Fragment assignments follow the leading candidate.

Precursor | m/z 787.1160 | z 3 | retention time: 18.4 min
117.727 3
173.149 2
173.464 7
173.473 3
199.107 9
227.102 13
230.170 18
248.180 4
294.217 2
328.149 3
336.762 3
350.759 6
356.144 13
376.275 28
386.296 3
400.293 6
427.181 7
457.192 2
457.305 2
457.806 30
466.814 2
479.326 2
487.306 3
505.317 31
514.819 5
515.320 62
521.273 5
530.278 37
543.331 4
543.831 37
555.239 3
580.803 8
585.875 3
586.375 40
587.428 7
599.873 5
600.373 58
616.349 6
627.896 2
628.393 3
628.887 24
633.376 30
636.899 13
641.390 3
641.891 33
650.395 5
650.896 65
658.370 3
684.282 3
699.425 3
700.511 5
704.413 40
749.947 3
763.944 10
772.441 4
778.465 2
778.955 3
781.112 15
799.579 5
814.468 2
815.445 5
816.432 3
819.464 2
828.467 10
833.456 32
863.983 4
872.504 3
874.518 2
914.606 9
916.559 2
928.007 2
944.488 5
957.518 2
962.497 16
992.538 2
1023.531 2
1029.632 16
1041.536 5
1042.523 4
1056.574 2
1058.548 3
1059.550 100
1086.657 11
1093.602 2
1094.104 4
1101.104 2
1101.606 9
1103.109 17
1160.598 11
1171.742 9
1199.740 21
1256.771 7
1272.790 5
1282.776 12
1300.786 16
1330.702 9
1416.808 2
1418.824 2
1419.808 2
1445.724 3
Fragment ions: 199.107: TP internal | 227.102: PE internal | 230.170: cleaved tag | 294.217: b1^2 | 328.149: TPE internal | 350.759: b2^2 | 356.144: PEE internal | 376.275: y1 | 400.293: b3^2 | 427.181: PEEA internal | 457.192: TPEE internal | 457.806: b4^2 | 487.306: y2-H2O | 505.317: y2 | 515.320: b5^2 | 521.273: y7-H2O^2 | 530.278: y7^2 | 543.831: b6^2 | 555.239: PEEAQ internal | 580.803: y8^2 | 587.428: b1 | 600.373: b7^2 | 616.349: y3-NH3 | 633.376: y3 | 641.891: b8-H2O^2 | 650.896: b8^2 | 684.282: PEEAQE internal | 699.425: b9^2 | 700.511: b2 | 704.413: y4 | 763.944: b10^2 | 781.112: prec-H2O^3 | 799.579: b3 | 815.445: y5-H2O | 816.432: y5-NH3 | 819.464: b11-H2O^2 | 828.467: b11^2 | 833.456: y5 | 863.983: b12^2 | 914.606: b4 | 928.007: b13^2 | 944.488: y6-H2O | 962.497: y6 | 992.538: b14^2 | 1029.632: b5 | 1041.536: y7-H2O | 1042.523: y7-NH3 | 1059.550: y7 | 1086.657: b6 | 1160.598: y8 | 1171.742: a7 | 1199.740: b7 | 1272.790: a8 | 1282.776: b8-H2O | 1300.786: b8 | 1330.702: y10 | 1445.724: y11
Call: [TMT6plex]-K[TMT6plex]LVDDGLTPEEAQEK[TMT6plex]
Estimated probability: 0.99
Close rivals: none
Mods: a TMT 6/10/11-plex tag on the N-terminus, a TMT 6/10/11-plex tag on K1 and a TMT 6/10/11-plex tag on K15; Chemical formula: C95[13C]12H178N21[15N]3O34; Cleavages seen: 14 of 14; From protein: Putative fatty acid binding protein (CTHT_0038410, G0S8K5); Position in protein: 64-78; Protein's organism: Chaetomium thermophilum; Observed mass: 2358.326 Da

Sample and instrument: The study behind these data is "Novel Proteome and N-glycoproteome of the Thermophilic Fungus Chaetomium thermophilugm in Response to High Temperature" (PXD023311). The origin of the sample is Thermochaetoides thermophila. The sample: strain: CGMCC 3.17990; material: mycelium; medium: CCM medium; time: 3 days growth; temperature: 30, 50 and 55 °C mixed in one TMT set; fraction: 6. Digestion of the proteins employed trypsin. Instrument: Q Exactive Plus, HCD.